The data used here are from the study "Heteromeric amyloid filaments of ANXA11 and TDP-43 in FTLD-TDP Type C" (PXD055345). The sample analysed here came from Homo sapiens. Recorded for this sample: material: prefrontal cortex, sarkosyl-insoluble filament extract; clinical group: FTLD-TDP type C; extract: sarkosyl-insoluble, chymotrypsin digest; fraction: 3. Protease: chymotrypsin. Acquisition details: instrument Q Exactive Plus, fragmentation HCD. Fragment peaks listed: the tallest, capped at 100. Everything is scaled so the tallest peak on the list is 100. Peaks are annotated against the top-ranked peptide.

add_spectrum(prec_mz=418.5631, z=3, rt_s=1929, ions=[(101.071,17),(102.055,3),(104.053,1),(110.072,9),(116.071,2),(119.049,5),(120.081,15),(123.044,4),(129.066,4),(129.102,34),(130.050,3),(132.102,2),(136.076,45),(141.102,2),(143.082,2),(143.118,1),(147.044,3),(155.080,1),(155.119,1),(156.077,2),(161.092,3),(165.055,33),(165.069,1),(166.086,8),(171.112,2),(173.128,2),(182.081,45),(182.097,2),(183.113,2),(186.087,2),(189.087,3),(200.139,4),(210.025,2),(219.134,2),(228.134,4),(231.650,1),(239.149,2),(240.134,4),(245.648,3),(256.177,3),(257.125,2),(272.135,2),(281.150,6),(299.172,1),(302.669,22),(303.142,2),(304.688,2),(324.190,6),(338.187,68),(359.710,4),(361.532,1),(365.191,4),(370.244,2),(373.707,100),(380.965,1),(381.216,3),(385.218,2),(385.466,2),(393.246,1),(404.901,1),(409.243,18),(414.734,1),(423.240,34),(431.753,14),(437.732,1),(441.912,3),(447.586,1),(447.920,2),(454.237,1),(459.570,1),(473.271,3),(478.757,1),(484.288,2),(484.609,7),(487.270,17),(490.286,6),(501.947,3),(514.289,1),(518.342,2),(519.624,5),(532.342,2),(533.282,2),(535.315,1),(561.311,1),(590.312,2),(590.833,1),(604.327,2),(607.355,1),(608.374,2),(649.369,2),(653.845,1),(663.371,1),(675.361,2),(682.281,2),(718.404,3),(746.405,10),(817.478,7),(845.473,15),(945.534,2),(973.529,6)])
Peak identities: 182.081 -> y1; 281.150 -> y2; 256.177 -> b2; 490.286 -> b4; 245.648 -> b4++; 604.327 -> b5; 302.669 -> b5++; 675.361 -> b6; 338.187 -> b6++; 746.405 -> b7; 373.707 -> b7++; 845.473 -> b8; 423.240 -> b8++; 973.529 -> b9; 487.270 -> b9++; 239.149 -> b2-NH3; 120.081 -> b2-NH3++; 365.191 -> b7-NH3++; 478.757 -> b9-NH3++; 817.478 -> a8; 945.534 -> a9; 143.082 -> AA internal; 143.118 -> AV-CO internal; 171.112 -> AV internal; 186.087 -> NA internal; 200.139 -> VQ-CO internal; 228.134 -> VQ internal; 257.125 -> NAA internal; 299.172 -> AVQ internal; 101.071 -> Q immonium; 110.072 -> H immonium; 136.076 -> Y immonium
Top candidate: RVPHNAAVQVY (confidence 0.99)
Elemental formula: C56H88N18O15; Intensity explained: 65%; Cleavages seen: 8 of 10; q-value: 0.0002; Protein's organism: Homo sapiens; Order not fixed by the main ion series: R1-V2, P3-H4